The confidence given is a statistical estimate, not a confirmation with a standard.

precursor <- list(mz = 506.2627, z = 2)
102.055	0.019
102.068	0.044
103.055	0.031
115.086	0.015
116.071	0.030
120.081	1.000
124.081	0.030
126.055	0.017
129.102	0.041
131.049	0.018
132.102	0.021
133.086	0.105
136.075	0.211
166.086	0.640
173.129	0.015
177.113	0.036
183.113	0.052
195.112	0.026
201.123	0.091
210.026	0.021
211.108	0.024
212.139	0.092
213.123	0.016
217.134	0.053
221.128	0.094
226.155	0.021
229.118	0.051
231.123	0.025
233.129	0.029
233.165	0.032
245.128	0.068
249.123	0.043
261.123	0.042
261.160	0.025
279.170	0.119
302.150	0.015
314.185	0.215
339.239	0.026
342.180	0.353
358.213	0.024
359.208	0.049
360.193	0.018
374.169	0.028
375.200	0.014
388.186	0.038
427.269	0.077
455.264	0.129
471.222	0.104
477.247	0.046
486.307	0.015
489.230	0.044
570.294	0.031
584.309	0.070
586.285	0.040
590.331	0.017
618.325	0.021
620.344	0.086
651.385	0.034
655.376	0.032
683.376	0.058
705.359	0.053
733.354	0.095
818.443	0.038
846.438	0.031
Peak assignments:
- a1, 102.055
- immonium F, 120.081
- immonium Y, 136.075
- y1, 166.086
- int. PP, 195.112
- a2, 201.123
- b2-H2O, 211.108
- int. PF-CO, 217.134
- b2, 229.118
- int. YP-CO, 233.129
- int. PF, 245.128
- int. YP, 261.123
- y2-H2O, 261.160
- y2, 279.170
- int. PPF, 342.180
- int. PFL, 358.213
- int. VYP, 360.193
- b3-H2O, 374.169
- int. PPFL, 455.264
- b4-H2O, 471.222
- b4, 489.230
- b5, 586.285
- y5, 620.344
- a6, 705.359
- b6, 733.354
- a7, 818.443
- b7, 846.438
Leading candidate: EVYPPFLF, near certain
PTMs: none
Calculated monoisotopic mass: 1010.5113 Da
Mass error: -0.5 ppm
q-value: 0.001
Source protein: Glutathione S-transferase 3, mitochondrial (MGST3, O14880)
Residues: 66-73
Residues whose order the peaks leave open: E1-V2

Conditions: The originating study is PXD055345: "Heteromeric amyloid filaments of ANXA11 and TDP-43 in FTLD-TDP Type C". The sample comes from Homo sapiens. Sample conditions: material: prefrontal cortex, sarkosyl-insoluble filament extract; clinical group: FTLD-TDP type C; extract: sarkosyl-insoluble, chymotrypsin digest; fraction: 4. The digest was prepared with chymotrypsin. Instrument: Q Exactive Plus; fragmentation: HCD.